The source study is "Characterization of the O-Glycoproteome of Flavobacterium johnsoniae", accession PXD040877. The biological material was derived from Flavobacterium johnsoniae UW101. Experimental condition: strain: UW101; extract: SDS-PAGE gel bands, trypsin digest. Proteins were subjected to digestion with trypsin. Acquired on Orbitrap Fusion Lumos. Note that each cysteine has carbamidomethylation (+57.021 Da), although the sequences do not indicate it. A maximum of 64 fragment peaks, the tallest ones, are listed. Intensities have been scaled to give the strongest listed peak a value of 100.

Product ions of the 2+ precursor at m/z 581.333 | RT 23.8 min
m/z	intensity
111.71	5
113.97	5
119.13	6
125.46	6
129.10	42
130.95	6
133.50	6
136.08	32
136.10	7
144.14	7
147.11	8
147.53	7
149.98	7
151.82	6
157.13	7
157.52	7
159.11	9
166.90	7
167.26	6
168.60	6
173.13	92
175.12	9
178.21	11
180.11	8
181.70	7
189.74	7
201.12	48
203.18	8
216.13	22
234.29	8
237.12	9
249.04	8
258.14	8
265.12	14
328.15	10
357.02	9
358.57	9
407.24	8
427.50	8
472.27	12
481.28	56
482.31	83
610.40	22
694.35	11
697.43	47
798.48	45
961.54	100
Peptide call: TVYTSKPPLR (prob. 99%)
PTMs: none
Chemical formula: C53H88N14O15
Matched intensity: 68%
Measured neutral mass: 1160.651 Da
Order not fixed by the main ion series: T1-V2, P7-L9
Peak annotations: 961.54 y8, 173.13 a2, 482.31 y4, 481.28 y8++, 201.12 b2, 697.43 y6, 798.48 y7, 136.08 imm. Y, 216.13 internal-SK, 610.40 y5, 265.12 internal-YT, 472.27 y8-H2O++, 237.12 internal-YT-CO, 175.12 y1